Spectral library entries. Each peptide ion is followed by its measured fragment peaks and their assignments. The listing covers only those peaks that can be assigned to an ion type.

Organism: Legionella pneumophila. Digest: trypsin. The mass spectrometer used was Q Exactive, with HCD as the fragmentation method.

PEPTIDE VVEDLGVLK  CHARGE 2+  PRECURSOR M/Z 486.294
102.056 | 2 immonium E / 129.103 | 16 y1-H2O / 130.087 | 4 y1-NH3
143.118 | 2 internal-LG-CO / 147.113 | 8 y1 / 171.113 | 3 internal-LG
171.150 | 100 a2 / 199.145 | 27 b2 / 201.124 | 5 internal-VE-CO
229.119 | 5 internal-VE / 242.187 | 4 y2-H2O / 245.077 | 3 internal-ED
260.197 | 14 y2 / 270.182 | 4 internal-LGV / 286.140 | 4 internal-DLG
344.146 | 2 internal-VED / 359.266 | 3 y3 / 385.208 | 4 internal-DLGV
415.183 | 7 internal-EDLG / 416.287 | 10 y4 / 529.372 | 22 y5
613.320 | 3 b6 / 644.399 | 15 y6 / 755.431 | 10 y7-H2O
773.442 | 65 y7 / 872.510 | 20 y8
Confidence in the match: confident